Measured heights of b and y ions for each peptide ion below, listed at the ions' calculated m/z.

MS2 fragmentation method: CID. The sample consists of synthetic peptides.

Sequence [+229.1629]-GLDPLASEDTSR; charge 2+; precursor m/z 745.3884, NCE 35
287.19, 3 b1
363.20, 12 y3
400.28, 5 b2
478.23, 3 y4
515.30, 86 b3
612.36, 1 b4
694.30, 2 y6
725.44, 4 b5
765.34, 2 y7
796.48, 4 b6
883.51, 1 b7
975.47, 100 y9
1012.55, 3 b8
1090.50, 3 y10
1127.58, 18 b9
1315.66, 2 b11

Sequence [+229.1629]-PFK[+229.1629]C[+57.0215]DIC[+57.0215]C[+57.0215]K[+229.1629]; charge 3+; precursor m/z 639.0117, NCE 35
376.28, 6 y1
416.28, 5 b3^2
474.29, 2 b2
496.29, 2 b4^2
536.31, 6 y2
553.81, 100 b5^2
610.35, 7 b6^2
690.36, 4 b7^2
696.34, 8 y3
721.37, 3 y7^2
770.38, 4 b8^2
794.91, 4 y8^2
809.42, 30 y4
924.45, 1 y5
1084.48, 1 y6
1106.61, 1 b5

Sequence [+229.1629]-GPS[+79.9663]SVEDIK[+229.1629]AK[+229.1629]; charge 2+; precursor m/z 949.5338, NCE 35
287.19, 2 b1
376.28, 8 y1
384.24, 2 b2
447.31, 7 y2
516.84, 2 y5^2
551.24, 2 b3
581.37, 2 y6^2
630.90, 3 y7^2
638.27, 13 b4
674.42, 4 y8^2
726.38, 2 b9^2
737.34, 6 b5
757.92, 14 y9^2
761.90, 14 b10^2
804.57, 15 y3
806.44, 7 y10^2
866.39, 11 b6
917.65, 100 y4
981.41, 29 b7
1032.68, 17 y5
1094.50, 5 b8
1161.72, 12 y6
1260.79, 3 y7
1347.82, 19 y8
1451.75, 3 b9
1514.82, 2 y9
1522.79, 4 b10

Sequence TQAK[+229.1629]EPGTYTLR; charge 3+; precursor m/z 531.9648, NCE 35
175.12, 5 y1
195.13, 5 y3^2
230.11, 29 b2
276.66, 1 y4^2
288.20, 27 y2
301.15, 5 b3
329.71, 15 b4^2
355.70, 1 y6^2
389.25, 3 y3
394.23, 67 b5^2
404.22, 53 y7^2
442.76, 3 b6^2
468.74, 2 y8^2
471.27, 4 b7^2
521.79, 6 b8^2
552.31, 7 y4
603.32, 2 b9^2
647.37, 26 y9^2
653.36, 6 y5
653.85, 3 b10^2
658.41, 3 b4
682.89, 91 y10^2
710.38, 12 y6
787.45, 24 b5
807.44, 100 y7
936.48, 7 y8

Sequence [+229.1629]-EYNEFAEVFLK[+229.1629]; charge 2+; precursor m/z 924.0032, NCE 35
359.21, 24 b1
376.28, 53 y1
489.36, 36 y2
522.28, 17 b2
636.32, 100 b3
735.50, 59 y4
765.36, 67 b4
864.54, 32 y5
912.43, 25 b5
935.58, 33 y6
983.47, 38 b6
1082.64, 52 y7
1112.51, 81 b7
1211.69, 88 y8
1325.73, 25 y9
1358.65, 44 b9
1471.73, 37 b10
1488.79, 34 y10

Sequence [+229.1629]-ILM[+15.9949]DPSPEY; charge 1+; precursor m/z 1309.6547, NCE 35
408.18, 3 y3
456.34, 12 b2
592.26, 4 y5
603.37, 6 b3
707.29, 3 y6
718.40, 100 b4
815.45, 1 b5
854.32, 1 y7
902.49, 19 b6
967.41, 6 y8
1128.58, 27 b8

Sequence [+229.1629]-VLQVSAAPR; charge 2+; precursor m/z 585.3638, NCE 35
175.12, 4 y1
272.17, 10 y2
300.68, 1 y6^2
329.24, 48 b1
343.21, 5 y3
414.25, 13 y4
442.32, 25 b2
501.28, 23 y5
570.38, 46 b3
600.35, 24 y6
669.45, 23 b4
728.40, 38 y7
756.48, 16 b5
827.52, 30 b6
841.49, 100 y8
898.56, 77 b7
995.61, 7 b8

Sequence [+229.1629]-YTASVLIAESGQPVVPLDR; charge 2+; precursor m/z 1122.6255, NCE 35
393.23, 10 b1
494.28, 13 b2
500.28, 57 y4
565.32, 18 b3
599.35, 12 y5
634.34, 15 y12^2
652.35, 41 b4
698.42, 2 y6
751.42, 52 b5
795.47, 77 y7
796.95, 2 y15^2
864.50, 100 b6
923.53, 6 y8
977.59, 78 b7
980.55, 28 y9
1048.62, 42 b8
1067.58, 59 y10
1177.67, 40 b9
1196.63, 36 y11
1264.70, 19 b10
1267.66, 95 y12
1321.72, 5 b11
1380.75, 51 y13
1449.78, 70 b12
1493.83, 55 y14
1546.83, 1 b13
1592.90, 13 y15
1645.90, 12 b14
1679.93, 19 y16
1744.97, 32 b15
1750.97, 10 y17
1852.02, 14 y18

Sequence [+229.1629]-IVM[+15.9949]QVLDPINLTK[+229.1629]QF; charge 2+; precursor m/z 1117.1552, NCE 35
343.25, 4 b1
442.32, 8 b2
589.36, 2 b3
651.40, 6 y3
652.87, 2 y9^2
717.42, 6 b4
752.45, 20 y4
816.49, 10 b5
865.53, 16 y5
896.50, 4 y13^2
929.57, 14 b6
970.59, 8 b13^2
979.58, 16 y6
1034.62, 8 b14^2
1044.60, 53 b7
1189.71, 100 y8
1254.73, 4 b9
1304.74, 20 y9
1417.83, 20 y10
1481.86, 2 b11
1516.89, 6 y11
1644.95, 2 y12

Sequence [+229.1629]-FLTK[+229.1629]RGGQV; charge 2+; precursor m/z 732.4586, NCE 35
377.24, 80 b1
437.28, 6 y6^2
474.82, 16 b4^2
487.80, 11 y7^2
490.32, 59 b2
516.29, 21 y5
544.34, 33 y8^2
552.87, 54 b5^2
581.38, 13 b6^2
591.37, 24 b3
609.89, 47 b7^2
873.55, 36 y6
948.63, 21 b4
974.59, 77 y7
1087.68, 100 y8
1104.73, 1 b5
1161.75, 2 b6
1218.77, 13 b7

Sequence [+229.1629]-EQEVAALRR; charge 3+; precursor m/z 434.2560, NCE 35
175.12, 26 y1
222.66, 2 y3^2
258.17, 8 y4^2
293.69, 15 y5^2
331.22, 7 y2
343.23, 100 y6^2
359.21, 13 b1
407.75, 2 y7^2
444.30, 8 y3
471.78, 17 y8^2
487.27, 19 b2
515.34, 17 y4
563.82, 89 b8^2
586.38, 20 y5
616.31, 92 b3
685.45, 1 y6
715.38, 18 b4
786.42, 7 b5
857.46, 5 b6
970.54, 3 b7

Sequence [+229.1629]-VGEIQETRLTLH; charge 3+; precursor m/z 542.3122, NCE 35
156.08, 4 y1
269.16, 2 y2
370.72, 8 y6^2
483.29, 1 y4
499.27, 4 y8^2
515.30, 16 b3
555.82, 5 y9^2
571.82, 3 b8^2
628.39, 6 b4
639.39, 2 y5
678.89, 27 b10^2
735.43, 100 b11^2
740.44, 3 y6
756.45, 1 b5
869.48, 2 y7
885.49, 4 b6

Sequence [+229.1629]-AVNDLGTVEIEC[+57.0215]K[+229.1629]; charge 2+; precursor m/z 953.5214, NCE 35
301.21, 9 b1
376.28, 8 y1
400.28, 10 b2
514.32, 11 b3
536.31, 26 y2
629.35, 100 b4
665.35, 22 y3
742.43, 20 b5
778.43, 27 y4
799.45, 12 b6
900.50, 15 b7
907.48, 31 y5
999.57, 12 b8
1006.54, 15 y6
1107.59, 11 y7
1128.61, 24 b9
1164.61, 42 y8
1241.69, 12 b10
1277.70, 66 y9
1370.74, 14 b11
1392.72, 8 y10
1506.77, 12 y11
1530.77, 3 b12
1605.84, 7 y12